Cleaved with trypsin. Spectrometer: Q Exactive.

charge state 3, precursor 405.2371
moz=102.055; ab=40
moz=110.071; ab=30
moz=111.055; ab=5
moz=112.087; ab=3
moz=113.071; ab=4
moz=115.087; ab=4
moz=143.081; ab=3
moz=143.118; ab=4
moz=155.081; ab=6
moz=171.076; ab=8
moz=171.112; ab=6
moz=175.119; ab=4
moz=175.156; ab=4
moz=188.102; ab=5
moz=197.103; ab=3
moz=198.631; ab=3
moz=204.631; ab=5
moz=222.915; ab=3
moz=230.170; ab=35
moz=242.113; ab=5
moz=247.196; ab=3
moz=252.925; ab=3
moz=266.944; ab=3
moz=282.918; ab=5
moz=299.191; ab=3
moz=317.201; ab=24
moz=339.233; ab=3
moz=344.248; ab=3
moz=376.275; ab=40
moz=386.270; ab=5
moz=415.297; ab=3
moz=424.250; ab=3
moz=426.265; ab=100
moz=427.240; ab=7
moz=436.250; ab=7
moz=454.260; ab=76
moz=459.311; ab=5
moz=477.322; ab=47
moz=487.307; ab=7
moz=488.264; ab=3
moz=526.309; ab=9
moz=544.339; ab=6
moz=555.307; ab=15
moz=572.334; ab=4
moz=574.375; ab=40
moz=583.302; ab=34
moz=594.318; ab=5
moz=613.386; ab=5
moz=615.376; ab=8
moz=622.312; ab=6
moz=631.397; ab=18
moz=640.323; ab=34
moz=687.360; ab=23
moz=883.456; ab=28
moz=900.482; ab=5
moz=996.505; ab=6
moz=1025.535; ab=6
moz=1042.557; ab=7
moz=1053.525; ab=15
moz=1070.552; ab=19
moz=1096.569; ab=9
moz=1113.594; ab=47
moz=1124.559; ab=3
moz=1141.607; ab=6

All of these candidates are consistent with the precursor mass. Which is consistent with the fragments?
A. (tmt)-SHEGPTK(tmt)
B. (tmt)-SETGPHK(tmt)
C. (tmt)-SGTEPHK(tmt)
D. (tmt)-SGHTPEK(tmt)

Which one? A, (tmt)-SHEGPTK(tmt).

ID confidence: 99%
Fragment annotation: 376.28 (y(1)); 477.32 (y(2)); 574.38 (y(3)); 631.40 (y(4)); 317.20 (b(1)); 454.26 (b(2)); 583.30 (b(3)); 640.32 (b(4)); 459.31 (y(2)-H2O); 613.39 (y(4)-H2O); 436.25 (b(2)-H2O); 622.31 (b(4)-H2O); 426.27 (a(2)); 555.31 (a(3)); 155.08 (internal GP); 102.06 (E immonium); 110.07 (H immonium); 230.17 (tag ion)